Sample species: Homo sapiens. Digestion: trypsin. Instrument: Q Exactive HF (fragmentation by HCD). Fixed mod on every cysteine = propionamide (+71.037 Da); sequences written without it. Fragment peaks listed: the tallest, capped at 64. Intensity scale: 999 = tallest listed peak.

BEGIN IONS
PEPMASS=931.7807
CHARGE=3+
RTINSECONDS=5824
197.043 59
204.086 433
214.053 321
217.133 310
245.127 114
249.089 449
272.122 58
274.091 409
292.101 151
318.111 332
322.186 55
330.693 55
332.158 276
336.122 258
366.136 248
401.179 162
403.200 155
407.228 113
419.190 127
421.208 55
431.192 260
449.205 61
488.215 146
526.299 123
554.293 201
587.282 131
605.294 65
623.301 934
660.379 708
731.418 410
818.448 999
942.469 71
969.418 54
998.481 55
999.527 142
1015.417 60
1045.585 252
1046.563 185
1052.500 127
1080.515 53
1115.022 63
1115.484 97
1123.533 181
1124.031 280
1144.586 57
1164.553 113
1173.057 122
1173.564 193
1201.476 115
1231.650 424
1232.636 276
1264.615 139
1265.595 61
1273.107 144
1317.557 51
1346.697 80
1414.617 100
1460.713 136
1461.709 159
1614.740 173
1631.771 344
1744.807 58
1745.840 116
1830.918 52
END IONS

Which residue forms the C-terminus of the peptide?
Arginine, R.

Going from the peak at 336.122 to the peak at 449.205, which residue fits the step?
It works out to 113.083, which fits leucine or isoleucine (L/I) (residue mass 113.084).

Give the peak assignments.
322.186 -> y2 | 660.379 -> y5 | 330.693 -> y5++ | 731.418 -> y6 | 818.448 -> y7 | 1045.585 -> y9 | 1231.650 -> y11 | 1460.713 -> y13 | 1631.771 -> y15 | 998.481 -> y18++ | 1123.533 -> y20++ | 1173.057 -> y21++ | 1273.107 -> y23++ | 249.089 -> b2 | 336.122 -> b3 | 449.205 -> b4 | 1614.740 -> y15-NH3 | 1115.022 -> y20-NH3++ | 1164.553 -> y21-NH3++ | 1264.615 -> y23-NH3++ | 272.122 -> b3-CH4SO | 318.111 -> b3-H2O | 431.192 -> b4-H2O | 421.208 -> a4 | 1124.031 -> y20++ iso1 | 1173.564 -> y21++ iso1 | 1461.709 -> y13 iso1

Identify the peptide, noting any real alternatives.
TM(ox)SIVSYNHLGNNDGENLSAPLQFR
Certainty: high, 99%

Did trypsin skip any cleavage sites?
There are none.